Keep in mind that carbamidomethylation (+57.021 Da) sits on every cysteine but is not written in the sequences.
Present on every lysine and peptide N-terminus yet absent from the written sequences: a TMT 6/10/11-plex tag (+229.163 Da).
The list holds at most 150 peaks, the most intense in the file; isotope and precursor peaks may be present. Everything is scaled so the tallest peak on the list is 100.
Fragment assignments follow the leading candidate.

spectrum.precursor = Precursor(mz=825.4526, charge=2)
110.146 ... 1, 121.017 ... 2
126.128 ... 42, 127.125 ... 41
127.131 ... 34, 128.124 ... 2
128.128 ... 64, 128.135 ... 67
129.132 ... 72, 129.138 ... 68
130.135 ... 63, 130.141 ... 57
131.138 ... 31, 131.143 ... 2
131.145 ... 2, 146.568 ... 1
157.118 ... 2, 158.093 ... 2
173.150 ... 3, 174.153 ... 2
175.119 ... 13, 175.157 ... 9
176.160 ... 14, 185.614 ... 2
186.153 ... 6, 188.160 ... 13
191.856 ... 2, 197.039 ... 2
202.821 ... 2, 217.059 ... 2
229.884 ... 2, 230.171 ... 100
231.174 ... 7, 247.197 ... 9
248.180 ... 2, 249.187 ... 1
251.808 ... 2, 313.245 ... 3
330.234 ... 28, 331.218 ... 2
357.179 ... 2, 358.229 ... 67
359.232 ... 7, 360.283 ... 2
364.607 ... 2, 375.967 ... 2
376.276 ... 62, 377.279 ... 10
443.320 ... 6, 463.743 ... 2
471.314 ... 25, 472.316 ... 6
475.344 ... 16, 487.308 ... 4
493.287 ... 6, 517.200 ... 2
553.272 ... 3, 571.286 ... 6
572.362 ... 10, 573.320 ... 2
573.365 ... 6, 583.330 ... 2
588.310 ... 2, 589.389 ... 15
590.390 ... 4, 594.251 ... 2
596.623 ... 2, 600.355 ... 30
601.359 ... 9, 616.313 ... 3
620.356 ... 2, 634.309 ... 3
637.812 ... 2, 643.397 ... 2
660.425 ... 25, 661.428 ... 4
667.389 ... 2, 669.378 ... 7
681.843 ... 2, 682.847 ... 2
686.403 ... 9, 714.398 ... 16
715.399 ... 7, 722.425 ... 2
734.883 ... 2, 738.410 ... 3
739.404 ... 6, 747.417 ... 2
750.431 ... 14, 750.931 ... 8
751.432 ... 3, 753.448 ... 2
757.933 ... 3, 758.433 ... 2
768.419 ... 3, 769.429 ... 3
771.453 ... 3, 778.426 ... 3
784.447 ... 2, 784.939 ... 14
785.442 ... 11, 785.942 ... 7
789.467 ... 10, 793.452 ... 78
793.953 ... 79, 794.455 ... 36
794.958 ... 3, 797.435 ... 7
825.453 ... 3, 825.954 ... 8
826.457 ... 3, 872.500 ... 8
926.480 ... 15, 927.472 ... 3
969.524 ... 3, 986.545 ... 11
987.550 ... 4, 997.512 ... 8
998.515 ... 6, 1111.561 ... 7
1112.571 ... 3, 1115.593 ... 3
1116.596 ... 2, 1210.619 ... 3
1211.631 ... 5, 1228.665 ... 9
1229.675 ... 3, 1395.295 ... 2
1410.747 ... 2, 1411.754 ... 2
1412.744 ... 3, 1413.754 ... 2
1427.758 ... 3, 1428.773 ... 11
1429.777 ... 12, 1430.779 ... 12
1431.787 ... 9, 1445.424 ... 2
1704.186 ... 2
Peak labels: 376.276 y1 +K, 475.344 y2 +V, 589.389 y3 +N, 660.425 y4 +A, 789.467 y5 +E, 358.229 b1 +Q, 471.314 b2 +L, 600.355 b3 +E, 714.398 b4 +N, 643.397 y4-NH3, 771.453 y5-H2O, 872.500 y6-CH4SO, 986.545 y7-CH4SO, 1115.593 y8-CH4SO, 583.330 b3-NH3, 797.435 b5-CH4SO, 926.480 b6-CH4SO, 997.512 b7-CH4SO, 1111.561 b8-CH4SO, 330.234 a1, 443.320 a2, 572.362 a3, 686.403 a4, 793.452 precursor-CH4SO^2+, 825.453 precursor^2+, 357.179 LEN internal, 230.171 intact tag, 126.128 reporter ion, 127.125 reporter ion, 127.131 reporter ion, 128.124 reporter ion, 128.128 reporter ion, 128.135 reporter ion, 129.132 reporter ion, 129.138 reporter ion, 130.135 reporter ion, 130.141 reporter ion, 131.138 reporter ion, 131.143 reporter ion, 131.145 reporter ion, 231.174 intact tag 13C, 359.232 b1 13C, 377.279 y1 13C, 472.316 b2 13C, 573.365 a3 13C, 590.390 y3 13C, 601.359 b3 13C, 661.428 y4 13C, 715.399 b4 13C, 793.953 precursor-CH4SO^2+ 13C, 794.455 precursor-CH4SO^2+ 13C2, 794.958 precursor-CH4SO^2+ 13C3, 987.550 y7-CH4SO 13C, 998.515 b7-CH4SO 13C, 1112.571 b8-CH4SO 13C, 1116.596 y8-CH4SO 13C
Best candidate: QLENM(+15.99)EANVK
Certainty: confident, 99%
Competing matches: n/a
Modified residues: oxidation on M5
Share of listed intensity explained: 79%
Bonds covered: 9 of 9
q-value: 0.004
Source protein: Cyclin-T1 (Ccnt1, Q9QWV9)

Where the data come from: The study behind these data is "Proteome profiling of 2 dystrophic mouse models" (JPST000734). This sample is of Mus musculus origin. Sample details: strain: C57BL/6 background; material: tibialis anterior muscle; health: mixed: healthy and Duchenne muscular dystrophy models; time: 16 weeks of age; multiplexed genotypes: wild type, mdx, mdx52 (3 mice each); fraction: IEF fraction 53. Digest: trypsin. Instrument = Q Exactive; fragmentation = HCD.